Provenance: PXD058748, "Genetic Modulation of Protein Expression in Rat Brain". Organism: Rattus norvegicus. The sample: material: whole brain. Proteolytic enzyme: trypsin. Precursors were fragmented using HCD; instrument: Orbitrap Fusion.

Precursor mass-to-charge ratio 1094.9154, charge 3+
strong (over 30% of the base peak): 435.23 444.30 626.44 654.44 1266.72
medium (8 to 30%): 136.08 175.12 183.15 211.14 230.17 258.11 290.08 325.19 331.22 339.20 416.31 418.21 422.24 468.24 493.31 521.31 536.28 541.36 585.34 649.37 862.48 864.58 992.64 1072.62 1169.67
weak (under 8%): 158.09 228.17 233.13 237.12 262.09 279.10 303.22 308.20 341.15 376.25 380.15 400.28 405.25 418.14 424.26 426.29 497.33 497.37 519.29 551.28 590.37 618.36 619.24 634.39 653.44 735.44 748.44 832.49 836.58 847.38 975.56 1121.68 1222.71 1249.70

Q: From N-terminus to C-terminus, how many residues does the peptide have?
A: Peptide length = 26 residues.

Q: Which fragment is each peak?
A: 136.08 -> Y immonium, 158.09 -> y1-NH3, 175.12 -> y1, 183.15 -> internal-LP-CO, 211.14 -> internal-LP, 230.17 -> intact tag, 258.11 -> internal-QE, 262.09 -> internal-C[+57.0215]E-CO, 279.10 -> internal-YD, 290.08 -> internal-C[+57.0215]E, 303.22 -> a1, 308.20 -> internal-PIP, 325.19 -> y5 2+, 331.22 -> b1, 339.20 -> internal-PLQ, 380.15 -> internal-TYD, 405.25 -> internal-PPPL, 416.31 -> a2, 418.14 -> internal-C[+57.0215]EQ, 418.21 -> y3-NH3, 422.24 -> internal-PPLN, 424.26 -> internal-PLNV, 426.29 -> b2-H2O, 435.23 -> y3, 444.30 -> b2, 468.24 -> internal-PLQE, 519.29 -> internal-PPPLN, 521.31 -> internal-PPLNV, 536.28 -> y4, 541.36 -> b3, 585.34 -> y10 2+, 618.36 -> internal-PPPLNV, 626.44 -> a4, 634.39 -> internal-PPLNVL, 649.37 -> y5, 654.44 -> b4, 748.44 -> y6, 836.58 -> a6, 862.48 -> y7, 864.58 -> b6, 975.56 -> y8, 992.64 -> b7, 1072.62 -> y9, 1121.68 -> b8, 1169.67 -> y10, 1249.70 -> y11-NH3, 1266.72 -> y11

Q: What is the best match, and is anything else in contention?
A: [+229.1629]-TLPIPLQETYDVC[+57.0215]EQPPPLNVLTPYR, 99%